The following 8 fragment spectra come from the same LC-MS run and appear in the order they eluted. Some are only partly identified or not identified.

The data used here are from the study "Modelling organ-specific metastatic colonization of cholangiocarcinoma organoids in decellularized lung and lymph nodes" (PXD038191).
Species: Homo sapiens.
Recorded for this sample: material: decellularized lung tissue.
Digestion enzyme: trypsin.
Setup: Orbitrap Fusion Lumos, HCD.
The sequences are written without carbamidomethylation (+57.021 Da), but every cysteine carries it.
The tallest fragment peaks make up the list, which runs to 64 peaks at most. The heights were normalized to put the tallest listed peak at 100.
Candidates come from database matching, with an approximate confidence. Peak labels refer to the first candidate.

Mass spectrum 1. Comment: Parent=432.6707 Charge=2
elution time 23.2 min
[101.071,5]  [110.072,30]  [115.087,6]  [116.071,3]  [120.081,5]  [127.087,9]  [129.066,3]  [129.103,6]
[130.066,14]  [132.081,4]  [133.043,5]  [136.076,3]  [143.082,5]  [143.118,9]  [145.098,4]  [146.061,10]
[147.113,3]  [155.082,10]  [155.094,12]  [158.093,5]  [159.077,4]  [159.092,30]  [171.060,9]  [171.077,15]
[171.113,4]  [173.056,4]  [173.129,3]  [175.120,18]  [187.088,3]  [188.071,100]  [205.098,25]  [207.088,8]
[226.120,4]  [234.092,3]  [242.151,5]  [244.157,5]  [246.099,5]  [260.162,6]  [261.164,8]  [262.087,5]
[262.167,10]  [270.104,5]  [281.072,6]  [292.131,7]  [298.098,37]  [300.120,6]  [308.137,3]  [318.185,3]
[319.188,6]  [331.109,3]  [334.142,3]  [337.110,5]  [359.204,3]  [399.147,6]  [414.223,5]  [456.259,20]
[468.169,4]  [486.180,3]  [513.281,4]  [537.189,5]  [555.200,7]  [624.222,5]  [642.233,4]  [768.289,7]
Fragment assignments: 110.072 (imm(H)) | 133.043 (imm(C(cam))) | 159.092 (imm(W)) | 187.088 (y1-H2O) | 205.098 (y1) | 270.104 (a2) | 292.131 (y2) | 298.098 (b2) | 399.147 (b3) | 468.169 (b4-H2O) | 486.180 (b4) | 555.200 (b5-H2O) | 642.233 (b6-H2O)
Peptide call: HCTSSSW
Estimated confidence: 0.98
Monoisotopic mass: 863.3232 Da
Bonds covered: 5 of 6

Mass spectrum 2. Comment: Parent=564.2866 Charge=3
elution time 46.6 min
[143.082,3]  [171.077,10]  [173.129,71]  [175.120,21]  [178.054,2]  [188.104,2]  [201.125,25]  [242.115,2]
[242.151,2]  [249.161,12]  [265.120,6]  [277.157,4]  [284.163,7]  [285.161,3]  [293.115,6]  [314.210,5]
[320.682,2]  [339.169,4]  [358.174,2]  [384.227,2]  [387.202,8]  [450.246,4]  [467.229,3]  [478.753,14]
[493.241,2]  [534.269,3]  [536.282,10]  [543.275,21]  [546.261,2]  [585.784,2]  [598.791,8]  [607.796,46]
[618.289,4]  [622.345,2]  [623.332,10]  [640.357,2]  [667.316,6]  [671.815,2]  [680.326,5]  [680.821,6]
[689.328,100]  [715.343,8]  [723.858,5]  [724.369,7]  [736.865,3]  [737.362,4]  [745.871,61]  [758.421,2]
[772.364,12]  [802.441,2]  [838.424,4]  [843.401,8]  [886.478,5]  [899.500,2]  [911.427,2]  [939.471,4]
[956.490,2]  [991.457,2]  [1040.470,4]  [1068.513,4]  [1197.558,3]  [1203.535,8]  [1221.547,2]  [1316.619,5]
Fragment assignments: 173.129 (a2) | 175.120 (y1) | 201.125 (b2) | 249.161 (internal-IY-CO) | 265.120 (internal-YE-CO) | 277.157 (internal-IY) | 293.115 (internal-YE) | 314.210 (b3) | 320.682 (y5²⁺) | 387.202 (y3) | 478.753 (y8²⁺) | 534.269 (y9-H2O²⁺) | 543.275 (y9²⁺) | 598.791 (y10-H2O²⁺) | 607.796 (y10²⁺) | 622.345 (y5-H2O) | 623.332 (y5-NH3) | 640.357 (y5) | 680.326 (y11-H2O²⁺) | 680.821 (y11-NH3²⁺) | 689.328 (y11²⁺) | 736.865 (y12-H2O²⁺) | 737.362 (y12-NH3²⁺) | 745.871 (y12²⁺) | 838.424 (y7-NH3) | 939.471 (y8-NH3) | 956.490 (y8) | 1068.513 (y9-NH3) | 1197.558 (y10-NH3)
Peptide call: SIIYEETNTPRPDR
Estimated confidence: 0.99
Monoisotopic mass: 1689.8322 Da
Bonds covered: 8 of 13

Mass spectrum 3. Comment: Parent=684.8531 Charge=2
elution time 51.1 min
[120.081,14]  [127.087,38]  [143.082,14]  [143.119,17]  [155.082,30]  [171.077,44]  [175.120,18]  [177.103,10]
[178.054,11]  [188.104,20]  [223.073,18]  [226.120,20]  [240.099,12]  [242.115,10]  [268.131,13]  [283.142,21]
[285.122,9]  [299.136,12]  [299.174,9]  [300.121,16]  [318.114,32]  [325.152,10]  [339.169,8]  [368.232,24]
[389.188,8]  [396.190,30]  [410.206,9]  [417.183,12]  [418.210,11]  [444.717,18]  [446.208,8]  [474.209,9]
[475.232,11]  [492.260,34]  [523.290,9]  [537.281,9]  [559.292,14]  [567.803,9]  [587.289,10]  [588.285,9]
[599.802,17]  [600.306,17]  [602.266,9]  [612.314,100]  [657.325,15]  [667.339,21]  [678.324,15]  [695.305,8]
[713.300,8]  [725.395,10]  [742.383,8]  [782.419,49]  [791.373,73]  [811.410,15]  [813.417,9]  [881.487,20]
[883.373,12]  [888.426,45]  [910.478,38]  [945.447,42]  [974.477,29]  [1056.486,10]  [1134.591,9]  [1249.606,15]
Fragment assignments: 143.119 (a2) | 175.120 (y1) | 523.290 (b6-CH4SO) | 559.292 (a6) | 567.803 (y12-CH4SO²⁺) | 587.289 (b6) | 599.802 (y12²⁺) | 600.306 (y12²⁺+i) | 612.314 (y6) | 725.395 (y7) | 782.419 (y8) | 881.487 (y9) | 1134.591 (y12-CH4SO)
Peptide call: GIP[+15.9949]GM[+15.9949]VGLP[+15.9949]GPP[+15.9949]GR
Estimated confidence: 0.35

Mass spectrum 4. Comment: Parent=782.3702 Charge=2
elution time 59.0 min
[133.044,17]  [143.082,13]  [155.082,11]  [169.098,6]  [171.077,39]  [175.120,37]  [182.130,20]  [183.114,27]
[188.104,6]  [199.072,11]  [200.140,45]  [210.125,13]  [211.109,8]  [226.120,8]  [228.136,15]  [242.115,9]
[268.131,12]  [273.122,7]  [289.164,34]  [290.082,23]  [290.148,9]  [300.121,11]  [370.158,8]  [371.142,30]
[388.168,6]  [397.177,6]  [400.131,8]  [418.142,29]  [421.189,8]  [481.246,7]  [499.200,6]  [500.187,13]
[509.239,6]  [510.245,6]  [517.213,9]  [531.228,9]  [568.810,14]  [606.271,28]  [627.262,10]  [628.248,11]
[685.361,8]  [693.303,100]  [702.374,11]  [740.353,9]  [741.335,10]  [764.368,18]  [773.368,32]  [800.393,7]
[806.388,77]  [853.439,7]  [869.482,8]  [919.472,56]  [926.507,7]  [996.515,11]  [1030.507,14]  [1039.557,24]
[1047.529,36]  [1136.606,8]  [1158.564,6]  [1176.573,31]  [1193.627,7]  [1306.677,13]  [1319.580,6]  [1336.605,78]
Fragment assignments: 133.044 (imm(C(cam))) | 175.120 (y1) | 200.140 (a2) | 210.125 (b2-H2O) | 211.109 (b2-NH3) | 228.136 (b2) | 273.122 (y2-NH3) | 290.082 (internal-CE) | 290.148 (y2) | 370.158 (b3-H2O) | 371.142 (b3-NH3) | 388.168 (b3) | 400.131 (internal-CEQ-H2O) | 418.142 (internal-CEQ) | 421.189 (y3) | 499.200 (b4-H2O) | 500.187 (b4-NH3) | 517.213 (b4) | 531.228 (internal-CEQL) | 606.271 (y5) | 627.262 (b5-H2O) | 628.248 (b5-NH3) | 693.303 (y6) | 741.335 (b6-NH3) | 773.368 (precursor-H2O²⁺) | 806.388 (y7) | 919.472 (y8) | 1030.507 (y9-NH3) | 1047.529 (y9) | 1158.564 (y10-H2O) | 1176.573 (y10) | 1319.580 (y11-NH3) | 1336.605 (y11)
Peptide call: QVCEQLISGQMN[+0.9840]R
Estimated confidence: 0.98
Monoisotopic mass: 1562.7181 Da
Bonds covered: 10 of 12

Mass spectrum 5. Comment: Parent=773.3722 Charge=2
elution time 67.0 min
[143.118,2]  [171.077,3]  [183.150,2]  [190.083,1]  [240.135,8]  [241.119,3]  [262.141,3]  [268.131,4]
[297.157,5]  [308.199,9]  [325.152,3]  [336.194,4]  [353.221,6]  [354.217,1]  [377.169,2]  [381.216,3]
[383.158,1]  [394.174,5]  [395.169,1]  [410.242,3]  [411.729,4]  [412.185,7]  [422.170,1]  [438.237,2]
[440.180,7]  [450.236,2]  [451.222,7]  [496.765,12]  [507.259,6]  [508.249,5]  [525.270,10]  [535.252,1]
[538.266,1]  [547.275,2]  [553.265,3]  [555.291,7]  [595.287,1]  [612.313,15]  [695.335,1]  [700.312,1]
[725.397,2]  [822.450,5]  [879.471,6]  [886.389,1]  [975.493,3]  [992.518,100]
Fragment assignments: nothing assigned
Peptide call: none found

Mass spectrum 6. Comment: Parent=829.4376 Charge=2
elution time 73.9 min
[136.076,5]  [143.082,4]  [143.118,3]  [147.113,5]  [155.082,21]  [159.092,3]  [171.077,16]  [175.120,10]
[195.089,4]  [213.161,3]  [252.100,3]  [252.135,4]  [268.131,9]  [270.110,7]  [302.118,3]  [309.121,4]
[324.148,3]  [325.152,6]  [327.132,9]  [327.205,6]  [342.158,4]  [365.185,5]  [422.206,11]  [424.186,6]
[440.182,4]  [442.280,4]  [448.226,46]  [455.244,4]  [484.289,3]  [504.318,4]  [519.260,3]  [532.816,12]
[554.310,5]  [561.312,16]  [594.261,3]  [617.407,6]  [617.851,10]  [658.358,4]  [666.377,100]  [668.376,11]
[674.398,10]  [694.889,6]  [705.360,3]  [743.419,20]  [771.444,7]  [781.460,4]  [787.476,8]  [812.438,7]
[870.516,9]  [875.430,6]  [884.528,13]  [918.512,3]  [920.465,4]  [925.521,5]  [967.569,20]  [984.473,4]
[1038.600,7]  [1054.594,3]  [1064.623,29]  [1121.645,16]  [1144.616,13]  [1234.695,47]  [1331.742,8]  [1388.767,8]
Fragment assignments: 143.082 (internal-P[+15.9949]G-CO) | 147.113 (y1) | 155.082 (internal-PG) | 171.077 (internal-P[+15.9949]G) | 213.161 (internal-VI) | 252.100 (b3-H2O) | 252.135 (internal-PGP) | 268.131 (internal-GPP[+15.9949]) | 270.110 (b3) | 302.118 (internal-P[+15.9949]GM) | 309.121 (b4-H2O) | 325.152 (internal-GPP[+15.9949]G) | 327.132 (b4) | 365.185 (internal-PGPP[+15.9949]) | 422.206 (internal-PGPP[+15.9949]G) | 424.186 (b5) | 448.226 (y4) | 484.289 (y9²⁺) | 504.318 (internal-PPPVI) | 519.260 (internal-PGPP[+15.9949]GP) | 532.816 (y10²⁺) | 561.312 (y5) | 594.261 (b7) | 617.407 (internal-PPPVIL) | 617.851 (y12²⁺) | 666.377 (y13²⁺) | 674.398 (y6) | 694.889 (y14²⁺) | 743.419 (y15²⁺) | 870.516 (y8) | 967.569 (y9) | 1064.623 (y10) | 1121.645 (y11) | 1234.695 (y12) | 1331.742 (y13) | 1388.767 (y14)
Peptide call: GDPGPP[+15.9949]GPPPVILP[+15.9949]GMK
Estimated confidence: 0.65
Competing matches: GDPGPP[+15.9949]GPPPVILPGM[+15.9949]K (prob. 0.10)
The doubt is over which residue is modified.

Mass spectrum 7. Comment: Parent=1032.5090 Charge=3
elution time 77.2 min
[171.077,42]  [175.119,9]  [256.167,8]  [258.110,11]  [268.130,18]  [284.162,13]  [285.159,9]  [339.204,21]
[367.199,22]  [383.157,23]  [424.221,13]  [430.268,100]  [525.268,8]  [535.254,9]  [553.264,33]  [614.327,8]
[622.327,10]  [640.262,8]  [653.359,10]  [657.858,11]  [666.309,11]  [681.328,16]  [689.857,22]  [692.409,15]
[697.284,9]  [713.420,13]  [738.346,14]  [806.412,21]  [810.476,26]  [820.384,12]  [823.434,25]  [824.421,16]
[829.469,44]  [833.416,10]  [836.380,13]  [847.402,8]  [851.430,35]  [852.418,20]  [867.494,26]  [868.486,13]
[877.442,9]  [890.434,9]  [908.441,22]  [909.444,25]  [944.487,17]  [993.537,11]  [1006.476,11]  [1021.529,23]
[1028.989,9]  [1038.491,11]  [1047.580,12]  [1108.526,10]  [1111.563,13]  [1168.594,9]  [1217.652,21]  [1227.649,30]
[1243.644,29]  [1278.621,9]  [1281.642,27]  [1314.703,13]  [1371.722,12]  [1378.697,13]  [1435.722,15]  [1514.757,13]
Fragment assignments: 256.167 (a3) | 258.110 (internal-P[+15.9949]GS) | 268.130 (internal-P[+15.9949]GP) | 284.162 (b3) | 367.199 (internal-P[+15.9949]GPV) | 383.157 (internal-P[+15.9949]GPD) | 424.221 (internal-P[+15.9949]GPVG) | 430.268 (y4) | 553.264 (internal-P[+15.9949]GPVGE) | 657.858 (y14-CH4SO²⁺) | 689.857 (y14²⁺) | 713.420 (y7) | 810.476 (y8) | 823.434 (a9) | 824.421 (y17²⁺) | 833.416 (b9-H2O) | 851.430 (b9) | 867.494 (y9) | 877.442 (y19-CH4SO²⁺) | 890.434 (b10-H2O) | 908.441 (b10) | 909.444 (y19²⁺) | 993.537 (a11) | 1021.529 (b11) | 1028.989 (y22-H2O²⁺) | 1047.580 (y11-CH4SO) | 1111.563 (y11) | 1168.594 (y12) | 1217.652 (y13-CH4SO) | 1278.621 (b14) | 1281.642 (y13) | 1314.703 (y14-CH4SO) | 1371.722 (y15-CH4SO) | 1378.697 (y14) | 1435.722 (y15)
Peptide call: GIP[+15.9949]GPVGEQGLP[+15.9949]GSP[+15.9949]GPDGPP[+15.9949]GPM[+15.9949]GPP[+15.9949]GLP[+15.9949]GLK
Estimated confidence: 0.25
Competing matches: GIP[+15.9949]GPVGEQGLP[+15.9949]GSP[+15.9949]GPDGPP[+15.9949]GP[+15.9949]MGPP[+15.9949]GLP[+15.9949]GLK (prob. 0.10)
The doubt is over which residue is modified.

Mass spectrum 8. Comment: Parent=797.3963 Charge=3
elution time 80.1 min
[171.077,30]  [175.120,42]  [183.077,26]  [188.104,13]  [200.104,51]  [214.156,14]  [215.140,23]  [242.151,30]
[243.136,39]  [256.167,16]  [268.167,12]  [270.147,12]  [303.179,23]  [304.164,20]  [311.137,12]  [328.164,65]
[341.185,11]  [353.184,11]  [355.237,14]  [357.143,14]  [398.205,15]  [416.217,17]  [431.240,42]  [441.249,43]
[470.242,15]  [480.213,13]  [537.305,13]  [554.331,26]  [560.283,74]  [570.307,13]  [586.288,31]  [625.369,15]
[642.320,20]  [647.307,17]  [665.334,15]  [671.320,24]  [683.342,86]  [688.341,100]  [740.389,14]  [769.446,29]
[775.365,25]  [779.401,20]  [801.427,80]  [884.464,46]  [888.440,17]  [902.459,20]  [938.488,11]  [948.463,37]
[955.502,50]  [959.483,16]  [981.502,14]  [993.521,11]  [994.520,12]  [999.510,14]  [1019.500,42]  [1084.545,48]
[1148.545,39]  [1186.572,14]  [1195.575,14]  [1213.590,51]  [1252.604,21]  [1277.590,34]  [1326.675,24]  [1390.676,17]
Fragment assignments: 175.120 (y1) | 183.077 (b2-NH3) | 200.104 (b2) | 214.156 (internal-QL-CO) | 215.140 (internal-LE-CO) | 242.151 (internal-QL) | 243.136 (internal-LE) | 303.179 (y2) | 311.137 (b3-NH3) | 328.164 (b3) | 355.237 (internal-QLL) | 431.240 (y3) | 441.249 (b4) | 537.305 (b5-NH3) | 554.331 (b5) | 560.283 (y4) | 625.369 (b6) | 671.320 (y5-NH3) | 688.341 (y5) | 801.427 (y6) | 884.464 (y7-CH4SO) | 948.463 (y7) | 955.502 (y8-CH4SO) | 981.502 (b10-H2O) | 999.510 (b10) | 1019.500 (y8) | 1084.545 (y9-CH4SO) | 1148.545 (y9) | 1213.590 (y10-CH4SO) | 1277.590 (y10) | 1326.675 (y11-CH4SO) | 1390.676 (y11)
Peptide call: AQQLLAN[+0.9840]STALEEAM[+15.9949]LQEQQR via the M+1 peak
Estimated confidence: 0.90
Monoisotopic mass: 2388.1591 Da
Bonds covered: 16 of 20